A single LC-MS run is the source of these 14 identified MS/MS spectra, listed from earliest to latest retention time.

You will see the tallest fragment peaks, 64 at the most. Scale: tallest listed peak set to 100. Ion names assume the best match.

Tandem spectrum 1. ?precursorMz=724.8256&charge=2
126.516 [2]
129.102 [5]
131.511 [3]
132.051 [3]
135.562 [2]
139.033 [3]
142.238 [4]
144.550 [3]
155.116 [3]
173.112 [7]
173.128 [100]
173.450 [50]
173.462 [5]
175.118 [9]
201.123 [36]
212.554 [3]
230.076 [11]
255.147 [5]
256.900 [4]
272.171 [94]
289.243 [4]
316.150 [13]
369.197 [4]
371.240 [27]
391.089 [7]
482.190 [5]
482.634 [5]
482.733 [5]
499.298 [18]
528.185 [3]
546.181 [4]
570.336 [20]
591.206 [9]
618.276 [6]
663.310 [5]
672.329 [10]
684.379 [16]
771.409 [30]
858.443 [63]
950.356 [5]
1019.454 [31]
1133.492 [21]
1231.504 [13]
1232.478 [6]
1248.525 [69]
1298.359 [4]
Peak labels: y1 +R = 175.118; y2 +P = 272.171; y3 +V = 371.240; y4 +Q = 499.298; y5 +A = 570.336; y6 +N = 684.379; y7 +S = 771.409; y8 +S = 858.443; y9 +C[+58.0055] = 1019.454; y10 +N = 1133.492; y11 +D = 1248.525; b2 +TV = 201.123; b3 +D = 316.150; b5 +NC[+58.0055] = 591.206; b9 = 950.356; y2-NH3 = 255.147; y11-NH3 = 1231.504; a2 = 173.128; internal DN = 230.076; internal DNC[+58.0055] = 391.089
Sequences that fit:
* TVDNC[+58.0055]SSNAQVPR, 90%
Measured neutral mass: 1447.637 Da

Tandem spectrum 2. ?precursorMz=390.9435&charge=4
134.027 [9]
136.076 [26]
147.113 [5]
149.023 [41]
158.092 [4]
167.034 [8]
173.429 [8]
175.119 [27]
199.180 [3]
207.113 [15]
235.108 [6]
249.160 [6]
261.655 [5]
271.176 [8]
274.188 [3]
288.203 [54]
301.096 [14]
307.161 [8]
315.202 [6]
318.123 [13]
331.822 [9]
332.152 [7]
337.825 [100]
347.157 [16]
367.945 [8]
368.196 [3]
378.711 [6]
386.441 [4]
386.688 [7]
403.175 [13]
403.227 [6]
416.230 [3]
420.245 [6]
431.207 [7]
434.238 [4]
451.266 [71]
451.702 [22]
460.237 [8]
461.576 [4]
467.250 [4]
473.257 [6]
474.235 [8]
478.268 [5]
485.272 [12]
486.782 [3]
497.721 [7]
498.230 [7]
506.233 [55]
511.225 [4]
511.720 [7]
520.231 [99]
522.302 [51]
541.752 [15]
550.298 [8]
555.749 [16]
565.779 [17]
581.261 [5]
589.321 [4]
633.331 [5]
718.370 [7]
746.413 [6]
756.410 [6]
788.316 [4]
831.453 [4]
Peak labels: y1 +R = 175.119; y2 +L = 288.203; y3 +Y = 451.266; y4 +A = 522.302; y4²⁺ = 261.655; y6 +PH = 756.410; y6²⁺ = 378.711; y8²⁺ +GR = 485.272; y9²⁺ +C[+58.0055] = 565.779; y11³⁺ +RI = 467.250; b2 +C[+58.0055]R = 318.123; b3 +I = 431.207; b6²⁺ +C[+58.0055]GR = 403.175; b7²⁺ +P = 451.702; b8²⁺ +H = 520.231; b8³⁺ = 347.157; b9²⁺ +A = 555.749; y1-NH3 = 158.092; y2-NH3 = 271.176; y3-NH3 = 434.238; b2-NH3 = 301.096; b6-NH3 = 788.316; b8-H2O²⁺ = 511.225; b8-NH3²⁺ = 511.720; a1 = 134.027; prec-H2O⁴⁺ = 386.441; prec-NH3⁴⁺ = 386.688; internal AY-CO = 207.113; internal AY = 235.108; imm Y = 136.076
Sequences that fit:
* C[+58.0055]RIC[+58.0055]GRPHAYLR, 90%
Measured neutral mass: 1559.745 Da

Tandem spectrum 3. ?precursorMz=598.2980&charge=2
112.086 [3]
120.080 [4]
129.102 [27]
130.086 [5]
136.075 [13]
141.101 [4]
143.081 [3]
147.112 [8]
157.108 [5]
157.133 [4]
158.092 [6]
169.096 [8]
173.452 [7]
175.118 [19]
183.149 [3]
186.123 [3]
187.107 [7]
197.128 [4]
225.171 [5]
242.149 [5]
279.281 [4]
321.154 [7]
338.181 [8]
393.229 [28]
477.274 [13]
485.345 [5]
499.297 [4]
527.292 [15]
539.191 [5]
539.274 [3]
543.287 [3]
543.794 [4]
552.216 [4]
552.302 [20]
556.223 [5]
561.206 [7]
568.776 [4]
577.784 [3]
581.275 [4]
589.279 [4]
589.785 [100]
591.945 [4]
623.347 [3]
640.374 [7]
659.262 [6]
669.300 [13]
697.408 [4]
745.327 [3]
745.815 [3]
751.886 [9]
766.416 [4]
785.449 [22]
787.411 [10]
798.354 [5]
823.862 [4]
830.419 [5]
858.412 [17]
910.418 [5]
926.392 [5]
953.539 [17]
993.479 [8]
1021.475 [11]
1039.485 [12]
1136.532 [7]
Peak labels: y1 +R = 175.118; y2 +Y = 338.181; y4 +GC[+58.0055] = 556.223; y5 +I = 669.300; y6 +E = 798.354; y7 +Q = 926.392; y8 +L = 1039.485; b4 = 527.292; b5 +I = 640.374; b7 +GC[+58.0055] = 858.412; b8 +Y = 1021.475; y1-H2O = 157.108; y1-NH3 = 158.092; y2-NH3 = 321.154; y4-NH3 = 539.191; b5-NH3 = 623.347; a4 = 499.297; a7 = 830.419; a8 = 993.479; prec-NH3²⁺ = 589.785; internal LQ = 242.149; imm R-NH3 = 112.086; imm Y = 136.075
Sequences that fit:
* RLQEIGC[+58.0055]YR, 90%
Measured neutral mass: 1194.581 Da

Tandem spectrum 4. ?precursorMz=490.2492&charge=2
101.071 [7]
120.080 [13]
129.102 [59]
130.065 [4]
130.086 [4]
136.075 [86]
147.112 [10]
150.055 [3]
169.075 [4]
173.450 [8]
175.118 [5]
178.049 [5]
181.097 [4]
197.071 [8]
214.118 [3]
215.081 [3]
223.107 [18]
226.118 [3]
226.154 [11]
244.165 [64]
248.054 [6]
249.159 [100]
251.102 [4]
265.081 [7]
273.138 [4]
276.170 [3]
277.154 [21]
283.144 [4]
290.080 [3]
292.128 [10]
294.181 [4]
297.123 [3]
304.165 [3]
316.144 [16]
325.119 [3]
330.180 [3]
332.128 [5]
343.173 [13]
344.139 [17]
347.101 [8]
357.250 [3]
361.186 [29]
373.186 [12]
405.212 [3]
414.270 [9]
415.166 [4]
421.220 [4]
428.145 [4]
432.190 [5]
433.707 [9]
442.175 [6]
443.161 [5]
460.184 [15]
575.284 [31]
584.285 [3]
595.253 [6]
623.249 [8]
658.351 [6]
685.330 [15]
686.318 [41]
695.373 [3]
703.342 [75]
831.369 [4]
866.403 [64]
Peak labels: y1 +K = 147.112; y2 +P = 244.165; y3 +L = 357.250; y4 +G = 414.270; y5 +C[+58.0055] = 575.284; y6 +Q = 703.342; y7 +Y = 866.403; y7²⁺ = 433.707; b2 +IY = 277.154; b3 +Q = 405.212; b5 +C[+58.0055]G = 623.249; y1-H2O = 129.102; y1-NH3 = 130.086; y2-H2O = 226.154; y6-NH3 = 686.318; a2 = 249.159; a5 = 595.253; internal QC[+58.0055] = 290.080; internal YQ = 292.128; internal C[+58.0055]GL = 332.128; internal QC[+58.0055]G = 347.101; internal QC[+58.0055]GL = 460.184; imm Q = 101.071; imm Y = 136.075
Sequences that fit:
* IYQC[+58.0055]GLPK, 90%
Measured neutral mass: 978.484 Da

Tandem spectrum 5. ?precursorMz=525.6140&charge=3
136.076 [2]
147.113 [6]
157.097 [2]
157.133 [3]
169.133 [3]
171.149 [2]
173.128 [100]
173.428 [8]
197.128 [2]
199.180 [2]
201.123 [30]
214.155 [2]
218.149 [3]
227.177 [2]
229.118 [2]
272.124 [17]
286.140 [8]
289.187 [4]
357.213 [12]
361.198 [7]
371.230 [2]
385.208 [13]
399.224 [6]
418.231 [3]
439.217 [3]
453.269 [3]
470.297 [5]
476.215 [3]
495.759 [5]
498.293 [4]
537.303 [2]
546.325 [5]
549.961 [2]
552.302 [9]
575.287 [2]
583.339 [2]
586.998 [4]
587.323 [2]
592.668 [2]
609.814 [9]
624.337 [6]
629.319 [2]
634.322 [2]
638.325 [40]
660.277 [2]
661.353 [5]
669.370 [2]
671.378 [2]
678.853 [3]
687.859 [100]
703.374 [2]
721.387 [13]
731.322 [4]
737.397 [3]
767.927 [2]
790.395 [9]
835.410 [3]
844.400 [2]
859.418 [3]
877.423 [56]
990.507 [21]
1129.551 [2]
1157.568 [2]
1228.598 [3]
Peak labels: y1 +K = 147.113; y2 +A = 218.149; y3 +A = 289.187; y4 +E = 418.231; y5 +K = 546.325; y6 +D = 661.353; y7 +E = 790.395; y8 +S = 877.423; y8²⁺ = 439.217; y9 +I = 990.507; y9²⁺ = 495.759; y10²⁺ +L = 552.302; y11²⁺ +D = 609.814; y12²⁺ +G = 638.325; y13²⁺ +V = 687.859; y14²⁺ +V = 737.397; b2 +TV = 201.123; b4 +VG = 357.213; y8-H2O = 859.418; y12-H2O²⁺ = 629.319; y13-H2O²⁺ = 678.853; a2 = 173.128; internal VG = 157.097; internal LI-CO = 199.180; internal LI = 227.177; internal DL = 229.118; internal VGD = 272.124; internal GDL = 286.140; internal VGDL = 385.208; internal GDLI = 399.224
Sequences that fit:
* TVVGDLISEDKEAAK, 99%
Chemical formula: C67H115N17O26 | Calculated monoisotopic mass: 1573.8199 Da | Measured neutral mass: 1573.820 Da

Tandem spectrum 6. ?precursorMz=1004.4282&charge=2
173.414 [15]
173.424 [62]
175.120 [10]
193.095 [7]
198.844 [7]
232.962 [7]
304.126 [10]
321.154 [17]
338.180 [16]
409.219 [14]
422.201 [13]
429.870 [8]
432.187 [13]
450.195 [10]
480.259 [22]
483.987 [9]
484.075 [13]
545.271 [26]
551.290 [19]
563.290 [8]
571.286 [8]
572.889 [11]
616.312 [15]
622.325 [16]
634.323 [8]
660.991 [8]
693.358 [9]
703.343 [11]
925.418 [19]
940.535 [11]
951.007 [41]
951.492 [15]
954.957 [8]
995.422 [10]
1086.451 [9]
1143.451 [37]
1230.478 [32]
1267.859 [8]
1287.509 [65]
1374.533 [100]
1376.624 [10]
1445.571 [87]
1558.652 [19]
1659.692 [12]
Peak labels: y1 +R = 175.120; y2 +Y = 338.180; y3 +A = 409.219; y4 +A = 480.259; y5 +A = 551.290; y6 +A = 622.325; y7 +A = 693.358; y9 +C[+58.0055]A = 925.418; y10 +C[+58.0055] = 1086.451; y11 +G = 1143.451; y12 +S = 1230.478; y13 +G = 1287.509; y14 +S = 1374.533; y15 +A = 1445.571; y16 +L = 1558.652; y17 +T = 1659.692; b5 = 450.195; b6 +L = 563.290; b7 +A = 634.323; y2-NH3 = 321.154; b5-H2O = 432.187; b6-H2O = 545.271; b7-H2O = 616.312; b8-H2O = 703.343; a5 = 422.201; prec-H2O²⁺ = 995.422
Sequences that fit:
* GAGYTLASGSGC[+58.0055]C[+58.0055]AAAAAAYR, 90%
Measured neutral mass: 2006.842 Da

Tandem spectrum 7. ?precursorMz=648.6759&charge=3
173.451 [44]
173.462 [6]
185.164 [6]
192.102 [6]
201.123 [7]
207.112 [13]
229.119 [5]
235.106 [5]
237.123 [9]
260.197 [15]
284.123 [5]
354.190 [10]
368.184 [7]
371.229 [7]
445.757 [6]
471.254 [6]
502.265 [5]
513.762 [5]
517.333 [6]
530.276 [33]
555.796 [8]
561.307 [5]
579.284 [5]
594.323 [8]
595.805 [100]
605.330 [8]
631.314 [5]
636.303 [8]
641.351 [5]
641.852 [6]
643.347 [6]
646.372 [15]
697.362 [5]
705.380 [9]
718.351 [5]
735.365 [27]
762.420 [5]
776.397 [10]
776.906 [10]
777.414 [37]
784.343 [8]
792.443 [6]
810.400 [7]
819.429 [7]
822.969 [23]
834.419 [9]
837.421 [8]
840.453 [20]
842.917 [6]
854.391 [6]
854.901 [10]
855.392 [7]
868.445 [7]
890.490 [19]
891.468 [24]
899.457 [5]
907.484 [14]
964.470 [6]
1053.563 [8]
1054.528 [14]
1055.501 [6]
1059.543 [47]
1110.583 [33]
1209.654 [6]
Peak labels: y2 +IK = 260.197; y4 +KE = 517.333; y5 +E = 646.372; y6 +M = 777.414; y7 +L = 890.490; y7²⁺ = 445.757; y8 +Y = 1053.563; y9 +G = 1110.583; y9²⁺ = 555.796; y10 +V = 1209.654; y10²⁺ = 605.330; y13²⁺ +ENV = 776.397; y14²⁺ +K = 840.453; y15³⁺ +T = 594.323; b5 = 636.303; b6 +V = 735.365; b6²⁺ = 368.184; b7 +V = 834.419; b8 +G = 891.468; b9 +Y = 1054.528; b14²⁺ = 842.917; b15²⁺ +I = 899.457; y3-H2O = 371.229; b6-NH3 = 718.351; a2 = 237.123; internal KENV = 471.254; internal LMEK = 502.265; y13²⁺ isotope = 776.906
Sequences that fit:
* YTKENVVGYLMEKEIK, 99%
Chemical formula: C88H142N20O27S | Calculated monoisotopic mass: 1943.0074 Da | Measured neutral mass: 1943.006 Da

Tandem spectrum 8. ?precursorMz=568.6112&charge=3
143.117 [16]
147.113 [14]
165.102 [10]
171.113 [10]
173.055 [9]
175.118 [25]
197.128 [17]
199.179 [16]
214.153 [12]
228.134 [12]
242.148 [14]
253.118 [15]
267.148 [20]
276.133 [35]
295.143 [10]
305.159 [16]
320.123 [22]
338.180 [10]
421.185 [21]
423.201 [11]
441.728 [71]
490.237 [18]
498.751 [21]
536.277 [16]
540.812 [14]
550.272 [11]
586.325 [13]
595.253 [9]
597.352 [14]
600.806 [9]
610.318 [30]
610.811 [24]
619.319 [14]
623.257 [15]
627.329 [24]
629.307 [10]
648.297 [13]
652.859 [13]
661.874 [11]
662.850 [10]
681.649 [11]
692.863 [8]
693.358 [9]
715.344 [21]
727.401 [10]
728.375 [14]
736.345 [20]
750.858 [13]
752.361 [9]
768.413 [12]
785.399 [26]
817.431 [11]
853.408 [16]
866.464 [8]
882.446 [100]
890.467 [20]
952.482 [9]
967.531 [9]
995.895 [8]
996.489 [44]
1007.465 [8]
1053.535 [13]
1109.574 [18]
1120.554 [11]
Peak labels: y1 +K = 147.113; y6 = 728.375; y7 +G = 785.399; y8 +P = 882.446; y8²⁺ = 441.728; y9 +N = 996.489; y9²⁺ = 498.751; y10 +I = 1109.574; y11²⁺ +Q = 619.319; y12²⁺ +F = 692.863; b2 +GD = 173.055; b3 +F = 320.123; b5 +FQ = 595.253; y9-NH3²⁺ = 490.237; y11-NH3²⁺ = 610.811; internal FFQ = 423.201; internal PGC[+58.0055]VHA = 623.257
Sequences that fit:
* GDFFQINPGC[+58.0055]VHAIK, 90%
Measured neutral mass: 1702.812 Da

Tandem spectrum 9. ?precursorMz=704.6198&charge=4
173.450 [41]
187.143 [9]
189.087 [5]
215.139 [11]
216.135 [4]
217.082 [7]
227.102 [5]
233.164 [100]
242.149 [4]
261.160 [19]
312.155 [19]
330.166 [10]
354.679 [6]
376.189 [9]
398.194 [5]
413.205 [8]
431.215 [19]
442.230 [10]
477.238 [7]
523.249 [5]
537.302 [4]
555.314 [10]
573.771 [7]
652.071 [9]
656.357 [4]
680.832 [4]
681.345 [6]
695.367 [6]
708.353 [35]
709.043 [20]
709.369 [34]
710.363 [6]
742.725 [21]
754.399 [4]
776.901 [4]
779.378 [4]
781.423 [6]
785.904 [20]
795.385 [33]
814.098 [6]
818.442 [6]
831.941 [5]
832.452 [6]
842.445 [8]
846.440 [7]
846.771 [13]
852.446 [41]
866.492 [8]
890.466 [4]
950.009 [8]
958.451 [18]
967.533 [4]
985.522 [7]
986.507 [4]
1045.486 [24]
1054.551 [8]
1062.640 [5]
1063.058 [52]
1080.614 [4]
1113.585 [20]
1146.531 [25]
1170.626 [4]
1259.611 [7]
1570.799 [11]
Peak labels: y5 = 708.353; y5²⁺ = 354.679; y6 +S = 795.385; y6²⁺ = 398.194; y7 +Y = 958.451; y8 +S = 1045.486; y8²⁺ = 523.249; y9 +T = 1146.531; y9²⁺ = 573.771; y10 +L = 1259.611; y11²⁺ +T = 680.832; y13 +PL = 1570.799; y13²⁺ = 785.904; y14²⁺ +L = 842.445; y16²⁺ +SK = 950.009; y18²⁺ +PE = 1063.058; y18³⁺ = 709.043; y19²⁺ +T = 1113.585; y19³⁺ = 742.725; y21³⁺ +TI = 814.098; y22³⁺ +D = 852.446; b2 +FI = 261.160; b3 +D = 376.189; b4 +T = 477.238; b23³⁺ = 890.466; y13-H2O²⁺ = 776.901; a2 = 233.164; internal TI-CO = 187.143; internal TS = 189.087; internal TI = 215.139; internal SK = 216.135; internal DT = 217.082; internal PE = 227.102; internal IDT-H2O = 312.155; internal IDT = 330.166; internal DTIT = 431.215; internal PESK = 442.230; internal PESKL = 555.314
Sequences that fit:
* FIDTITPESKLPLTLTSYSPC[+58.0055]FRK, 90%
Measured neutral mass: 2814.450 Da

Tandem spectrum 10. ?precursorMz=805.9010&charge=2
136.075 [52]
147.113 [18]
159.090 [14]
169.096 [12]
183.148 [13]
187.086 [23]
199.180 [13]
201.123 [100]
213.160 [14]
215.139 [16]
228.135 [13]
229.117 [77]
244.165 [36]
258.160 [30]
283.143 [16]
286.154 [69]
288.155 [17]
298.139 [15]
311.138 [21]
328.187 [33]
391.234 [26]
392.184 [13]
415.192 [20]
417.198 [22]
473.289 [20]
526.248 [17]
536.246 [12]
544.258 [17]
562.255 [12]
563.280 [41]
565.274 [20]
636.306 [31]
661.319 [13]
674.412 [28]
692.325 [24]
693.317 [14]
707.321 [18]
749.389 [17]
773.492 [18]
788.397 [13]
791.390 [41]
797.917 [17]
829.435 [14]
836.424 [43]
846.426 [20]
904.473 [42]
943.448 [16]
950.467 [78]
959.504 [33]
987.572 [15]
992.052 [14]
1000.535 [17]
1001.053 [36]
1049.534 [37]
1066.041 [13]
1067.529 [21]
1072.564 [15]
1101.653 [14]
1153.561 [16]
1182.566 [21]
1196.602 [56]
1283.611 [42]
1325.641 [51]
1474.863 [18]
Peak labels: y4 = 565.274; y5 +A = 636.306; y6 +L = 749.389; y7 +S = 836.424; y8 +N = 950.467; y9 +V = 1049.534; y10 +F = 1196.602; y11 +E = 1325.641; b2 +VW = 286.154; b3 +E = 415.192; b4-H2O = 544.258; a2 = 258.160; imm W = 159.090
Sequences that fit:
* VWEFVNSLAEFNR, 99%
Chemical formula: C75H107N19O21 | Calculated monoisotopic mass: 1609.7889 Da | Measured neutral mass: 1609.787 Da

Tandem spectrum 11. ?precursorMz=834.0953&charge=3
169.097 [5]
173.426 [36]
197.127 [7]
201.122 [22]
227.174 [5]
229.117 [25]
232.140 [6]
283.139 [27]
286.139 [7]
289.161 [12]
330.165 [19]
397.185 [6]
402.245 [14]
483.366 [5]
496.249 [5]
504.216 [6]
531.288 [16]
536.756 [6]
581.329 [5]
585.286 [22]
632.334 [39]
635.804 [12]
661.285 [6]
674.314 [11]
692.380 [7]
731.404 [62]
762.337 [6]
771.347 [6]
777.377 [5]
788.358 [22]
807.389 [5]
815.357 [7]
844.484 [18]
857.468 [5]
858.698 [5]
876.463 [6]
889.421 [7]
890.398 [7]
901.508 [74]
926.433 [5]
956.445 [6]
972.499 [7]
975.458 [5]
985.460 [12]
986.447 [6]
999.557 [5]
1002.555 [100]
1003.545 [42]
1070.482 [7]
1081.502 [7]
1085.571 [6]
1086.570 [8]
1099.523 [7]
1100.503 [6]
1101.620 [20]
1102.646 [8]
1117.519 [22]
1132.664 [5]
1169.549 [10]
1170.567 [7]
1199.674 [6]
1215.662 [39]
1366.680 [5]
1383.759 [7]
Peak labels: y2 +GR = 232.140; y3 +G = 289.161; y4 +L = 402.245; y5 +E = 531.288; y6 +T = 632.334; y7 +V = 731.404; y8 +I = 844.484; y9 +G = 901.508; y10 +T = 1002.555; y11 +V = 1101.620; y12 +N = 1215.662; y14 +PA = 1383.759; y14²⁺ = 692.380; b2 +DL = 229.117; b3 +T = 330.165; b6 +PSM(ox) = 661.285; b7 +T = 762.337; b9 +AG = 890.398; b11 +IN = 1117.519; b8-H2O = 815.357; b10-H2O = 985.460; a2 = 201.122; internal PA = 169.097; internal NPA = 283.139; internal TPS = 286.139; internal NPAN = 397.185
Sequences that fit:
* DLTPSM(ox)TAGINPANVTGIVTELGGR, 99%
Chemical formula: C105H178N30O38S | Calculated monoisotopic mass: 2499.2639 Da | Measured neutral mass: 2499.264 Da

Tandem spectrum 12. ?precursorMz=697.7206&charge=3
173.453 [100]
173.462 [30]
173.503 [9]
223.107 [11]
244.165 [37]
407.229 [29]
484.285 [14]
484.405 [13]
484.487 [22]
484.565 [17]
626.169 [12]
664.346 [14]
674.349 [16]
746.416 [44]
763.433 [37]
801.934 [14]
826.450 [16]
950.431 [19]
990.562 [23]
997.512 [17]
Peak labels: y2 +PK = 244.165; y3 +Y = 407.229; y7 = 763.433; y9 +NL = 990.562; b6 = 674.349
Sequences that fit:
* IAFENVINSLNLGSVIYPK, 90%
Chemical formula: C97H155N23O28 | Calculated monoisotopic mass: 2090.1412 Da | Measured neutral mass: 2090.140 Da

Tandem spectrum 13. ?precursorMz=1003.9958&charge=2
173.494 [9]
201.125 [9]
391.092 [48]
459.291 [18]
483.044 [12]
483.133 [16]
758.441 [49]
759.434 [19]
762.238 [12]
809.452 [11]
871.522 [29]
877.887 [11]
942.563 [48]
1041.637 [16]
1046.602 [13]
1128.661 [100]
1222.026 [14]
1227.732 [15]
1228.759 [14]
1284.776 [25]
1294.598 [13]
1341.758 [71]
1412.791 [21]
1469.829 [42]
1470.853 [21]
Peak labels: y5 = 459.291; y8 +GEL = 758.441; y9 +I = 871.522; y10 +A = 942.563; y11 +V = 1041.637; y12 +S = 1128.661; y13 +V = 1227.732; y15 +GG = 1341.758; y16 +A = 1412.791; y17 +G = 1469.829; b3 +C[+58.0055]ND = 391.092
Sequences that fit:
* C[+58.0055]NDFGAGGVSVAIGELAAGLK, 90%
Measured neutral mass: 2005.977 Da

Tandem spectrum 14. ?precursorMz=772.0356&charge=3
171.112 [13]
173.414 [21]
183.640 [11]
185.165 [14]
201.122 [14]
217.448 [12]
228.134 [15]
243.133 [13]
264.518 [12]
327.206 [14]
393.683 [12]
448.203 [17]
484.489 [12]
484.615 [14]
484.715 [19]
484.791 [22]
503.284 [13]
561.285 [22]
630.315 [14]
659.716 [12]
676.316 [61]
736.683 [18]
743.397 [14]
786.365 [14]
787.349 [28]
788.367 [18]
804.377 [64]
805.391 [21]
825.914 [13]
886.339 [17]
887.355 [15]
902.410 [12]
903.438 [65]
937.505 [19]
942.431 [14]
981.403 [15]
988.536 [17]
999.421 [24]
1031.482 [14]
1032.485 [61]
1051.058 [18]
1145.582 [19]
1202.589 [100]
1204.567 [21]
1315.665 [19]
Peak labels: y4 = 448.203; y5 +L = 561.285; y6 +D = 676.316; y7 +Q = 804.377; y8 +V = 903.438; y9 +E = 1032.485; y10 +L = 1145.582; y11 +G = 1202.589; y12 +L = 1315.665; b8 = 886.339; b9 +L = 999.421; y7-H2O = 786.365; y7-NH3 = 787.349; y7-H2O²⁺ = 393.683; y19-H2O²⁺ = 1031.482; b9-H2O = 981.403; internal LG = 171.112; internal NL = 228.134; internal LE = 243.133
Sequences that fit:
* FSFASAC[+58.0055]NLLGLEVQDLDEGK, 90%
Measured neutral mass: 2313.085 Da

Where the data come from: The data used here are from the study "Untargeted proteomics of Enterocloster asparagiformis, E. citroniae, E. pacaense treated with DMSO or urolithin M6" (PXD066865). Study of urolithin metabolism by gut Enterocloster species. Cultures of E. asparagiformis, E. citroniae and E. pacaense were treated with urolithin M6 or DMSO vehicle, and untargeted proteomics was used to find proteins induced by the urolithin, leading to a 10-hydroxy urolithin dehydroxylase operon (uxd). Sample conditions: material: cell lysate; treatment: vehicle (DMSO); time: 4 h. The proteins were cleaved with trypsin. Run on Orbitrap Fusion.